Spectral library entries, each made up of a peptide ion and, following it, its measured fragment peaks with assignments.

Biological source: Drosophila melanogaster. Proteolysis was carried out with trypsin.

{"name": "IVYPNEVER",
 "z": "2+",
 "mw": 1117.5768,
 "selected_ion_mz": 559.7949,
 "data": [
  {"mz": 110.071, "intensity": 11},
  {"mz": 120.081, "intensity": 42},
  {"mz": 129.102, "intensity": 18},
  {"mz": 130.086, "intensity": 8},
  {"mz": 136.076, "intensity": 30, "annotation": "immonium Y"},
  {"mz": 147.113, "intensity": 13},
  {"mz": 148.061, "intensity": 11},
  {"mz": 175.120, "intensity": 16, "annotation": "y(1)+"},
  {"mz": 183.113, "intensity": 12},
  {"mz": 185.165, "intensity": 33, "annotation": "a(2)+"},
  {"mz": 201.123, "intensity": 14},
  {"mz": 213.160, "intensity": 34, "annotation": "b(2)+"},
  {"mz": 215.140, "intensity": 6},
  {"mz": 234.146, "intensity": 13},
  {"mz": 237.124, "intensity": 83},
  {"mz": 243.135, "intensity": 5},
  {"mz": 244.093, "intensity": 5},
  {"mz": 265.120, "intensity": 50},
  {"mz": 265.151, "intensity": 5},
  {"mz": 277.121, "intensity": 5},
  {"mz": 295.130, "intensity": 100},
  {"mz": 310.172, "intensity": 17},
  {"mz": 339.169, "intensity": 6},
  {"mz": 372.189, "intensity": 20, "annotation": "y(6)++"},
  {"mz": 412.189, "intensity": 5},
  {"mz": 413.230, "intensity": 8},
  {"mz": 427.227, "intensity": 9},
  {"mz": 453.721, "intensity": 7, "annotation": "y(7)++"},
  {"mz": 522.282, "intensity": 12},
  {"mz": 532.278, "intensity": 5, "annotation": "y(4)+"},
  {"mz": 550.786, "intensity": 11, "annotation": "precursor-H2O++"},
  {"mz": 633.370, "intensity": 5},
  {"mz": 646.320, "intensity": 8, "annotation": "y(5)+"},
  {"mz": 684.419, "intensity": 10},
  {"mz": 743.374, "intensity": 40, "annotation": "y(6)+"},
  {"mz": 762.405, "intensity": 11},
  {"mz": 842.456, "intensity": 5},
  {"mz": 847.481, "intensity": 13},
  {"mz": 906.439, "intensity": 29, "annotation": "y(7)+"},
  {"mz": 1005.500, "intensity": 7, "annotation": "y(8)+"}
]}
Certainty: 0.99

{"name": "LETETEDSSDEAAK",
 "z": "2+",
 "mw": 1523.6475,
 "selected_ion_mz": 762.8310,
 "data": [
  {"mz": 119.861, "intensity": 7},
  {"mz": 129.103, "intensity": 12, "annotation": "y(1)-H2O+"},
  {"mz": 136.075, "intensity": 7},
  {"mz": 147.113, "intensity": 12, "annotation": "y(1)+"},
  {"mz": 155.081, "intensity": 9},
  {"mz": 181.529, "intensity": 17},
  {"mz": 181.723, "intensity": 9},
  {"mz": 191.683, "intensity": 8},
  {"mz": 203.103, "intensity": 20, "annotation": "internal-ET-CO"},
  {"mz": 203.348, "intensity": 9},
  {"mz": 213.087, "intensity": 15, "annotation": "internal-ET-H2O"},
  {"mz": 215.140, "intensity": 75, "annotation": "a(2)+"},
  {"mz": 231.098, "intensity": 46, "annotation": "internal-ET"},
  {"mz": 243.135, "intensity": 81, "annotation": "b(2)+"},
  {"mz": 284.126, "intensity": 12},
  {"mz": 289.046, "intensity": 12},
  {"mz": 289.187, "intensity": 19, "annotation": "y(3)+"},
  {"mz": 301.337, "intensity": 8},
  {"mz": 303.597, "intensity": 9},
  {"mz": 314.138, "intensity": 10},
  {"mz": 326.175, "intensity": 20, "annotation": "b(3)-H2O+"},
  {"mz": 344.182, "intensity": 22, "annotation": "b(3)+"},
  {"mz": 371.159, "intensity": 12},
  {"mz": 373.206, "intensity": 13},
  {"mz": 418.233, "intensity": 19, "annotation": "y(4)+"},
  {"mz": 443.177, "intensity": 11},
  {"mz": 455.211, "intensity": 11, "annotation": "b(4)-H2O+"},
  {"mz": 470.263, "intensity": 100},
  {"mz": 620.288, "intensity": 12, "annotation": "y(6)+"},
  {"mz": 624.614, "intensity": 19},
  {"mz": 632.769, "intensity": 12, "annotation": "y(12)-H2O++"},
  {"mz": 707.321, "intensity": 33, "annotation": "y(7)+"},
  {"mz": 822.350, "intensity": 61, "annotation": "y(8)+"},
  {"mz": 887.416, "intensity": 14},
  {"mz": 951.395, "intensity": 56, "annotation": "y(9)+"},
  {"mz": 974.445, "intensity": 31},
  {"mz": 1052.441, "intensity": 97, "annotation": "y(10)+"},
  {"mz": 1181.482, "intensity": 25, "annotation": "y(11)+"},
  {"mz": 1224.533, "intensity": 19},
  {"mz": 1282.530, "intensity": 76, "annotation": "y(12)+"}
]}
Certainty: 0.99

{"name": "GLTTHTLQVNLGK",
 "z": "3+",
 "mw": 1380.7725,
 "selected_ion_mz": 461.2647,
 "data": [
  {"mz": 110.072, "intensity": 24, "annotation": "immonium H"},
  {"mz": 129.103, "intensity": 17, "annotation": "y(1)-H2O+"},
  {"mz": 130.087, "intensity": 13, "annotation": "y(1)-NH3+"},
  {"mz": 143.118, "intensity": 100, "annotation": "a(2)+"},
  {"mz": 147.113, "intensity": 12, "annotation": "y(1)+"},
  {"mz": 171.113, "intensity": 13, "annotation": "b(2)+"},
  {"mz": 186.124, "intensity": 7, "annotation": "y(2)-H2O+"},
  {"mz": 200.140, "intensity": 6, "annotation": "internal-QV-CO"},
  {"mz": 204.135, "intensity": 34, "annotation": "y(2)+"},
  {"mz": 214.119, "intensity": 7, "annotation": "internal-VN"},
  {"mz": 228.136, "intensity": 7, "annotation": "internal-QV"},
  {"mz": 239.115, "intensity": 19, "annotation": "internal-TH"},
  {"mz": 278.126, "intensity": 4},
  {"mz": 296.137, "intensity": 5},
  {"mz": 317.220, "intensity": 17, "annotation": "y(3)+"},
  {"mz": 322.152, "intensity": 8, "annotation": "internal-TTH-H2O"},
  {"mz": 325.153, "intensity": 4},
  {"mz": 340.163, "intensity": 12, "annotation": "internal-TTH"},
  {"mz": 414.237, "intensity": 6, "annotation": "y(4)-NH3+"},
  {"mz": 423.202, "intensity": 5},
  {"mz": 431.264, "intensity": 20, "annotation": "y(4)+"},
  {"mz": 441.212, "intensity": 9, "annotation": "internal-TTHT"},
  {"mz": 496.291, "intensity": 19, "annotation": "y(9)-H2O++"},
  {"mz": 505.296, "intensity": 16, "annotation": "y(9)++"},
  {"mz": 530.333, "intensity": 17, "annotation": "y(5)+"},
  {"mz": 536.287, "intensity": 6},
  {"mz": 554.296, "intensity": 4},
  {"mz": 556.320, "intensity": 6},
  {"mz": 597.340, "intensity": 4, "annotation": "y(11)-H2O++"},
  {"mz": 606.344, "intensity": 5, "annotation": "y(11)++"},
  {"mz": 641.365, "intensity": 10, "annotation": "y(6)-NH3+"},
  {"mz": 658.391, "intensity": 11, "annotation": "y(6)+"},
  {"mz": 669.401, "intensity": 5},
  {"mz": 682.356, "intensity": 8},
  {"mz": 771.475, "intensity": 14, "annotation": "y(7)+"},
  {"mz": 781.425, "intensity": 5},
  {"mz": 855.501, "intensity": 4, "annotation": "y(8)-NH3+"},
  {"mz": 872.523, "intensity": 23, "annotation": "y(8)+"},
  {"mz": 895.469, "intensity": 5},
  {"mz": 1009.578, "intensity": 6, "annotation": "y(9)+"}
]}
Certainty: 0.99

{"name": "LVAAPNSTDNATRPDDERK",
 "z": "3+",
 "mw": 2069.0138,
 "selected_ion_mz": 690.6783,
 "data": [
  {"mz": 129.103, "intensity": 3, "annotation": "y(1)-H2O+"},
  {"mz": 171.113, "intensity": 4, "annotation": "internal-VA"},
  {"mz": 185.166, "intensity": 61, "annotation": "a(2)+"},
  {"mz": 212.104, "intensity": 7, "annotation": "internal-PN"},
  {"mz": 213.161, "intensity": 52, "annotation": "b(2)+"},
  {"mz": 242.151, "intensity": 4, "annotation": "internal-VAA"},
  {"mz": 284.198, "intensity": 45, "annotation": "b(3)+"},
  {"mz": 303.216, "intensity": 6, "annotation": "y(2)+"},
  {"mz": 304.163, "intensity": 13},
  {"mz": 327.241, "intensity": 7, "annotation": "a(4)+"},
  {"mz": 355.236, "intensity": 6, "annotation": "b(4)+"},
  {"mz": 432.259, "intensity": 41, "annotation": "y(3)+"},
  {"mz": 515.214, "intensity": 4, "annotation": "internal-PNSTD"},
  {"mz": 547.287, "intensity": 12, "annotation": "y(4)+"},
  {"mz": 566.601, "intensity": 4},
  {"mz": 566.933, "intensity": 8},
  {"mz": 572.606, "intensity": 19},
  {"mz": 601.303, "intensity": 18, "annotation": "y(10)++"},
  {"mz": 709.339, "intensity": 4, "annotation": "y(12)++"},
  {"mz": 752.856, "intensity": 11, "annotation": "y(13)++"},
  {"mz": 759.367, "intensity": 6, "annotation": "y(6)+"},
  {"mz": 785.350, "intensity": 5},
  {"mz": 785.848, "intensity": 5},
  {"mz": 794.357, "intensity": 26},
  {"mz": 801.367, "intensity": 5, "annotation": "y(14)-NH3++"},
  {"mz": 809.877, "intensity": 14, "annotation": "y(14)++"},
  {"mz": 829.878, "intensity": 4},
  {"mz": 849.398, "intensity": 10, "annotation": "y(15)-H2O++"},
  {"mz": 849.896, "intensity": 17, "annotation": "y(15)-NH3++"},
  {"mz": 858.404, "intensity": 100, "annotation": "y(15)++"},
  {"mz": 865.394, "intensity": 16},
  {"mz": 893.923, "intensity": 17, "annotation": "y(16)++"},
  {"mz": 920.436, "intensity": 7, "annotation": "y(17)-H2O++"},
  {"mz": 920.934, "intensity": 11, "annotation": "y(17)-NH3++"},
  {"mz": 929.441, "intensity": 69, "annotation": "y(17)++"},
  {"mz": 978.972, "intensity": 4, "annotation": "y(18)++"},
  {"mz": 1169.521, "intensity": 6},
  {"mz": 1284.547, "intensity": 17},
  {"mz": 1311.594, "intensity": 3},
  {"mz": 1426.622, "intensity": 11}
]}
Certainty: 0.99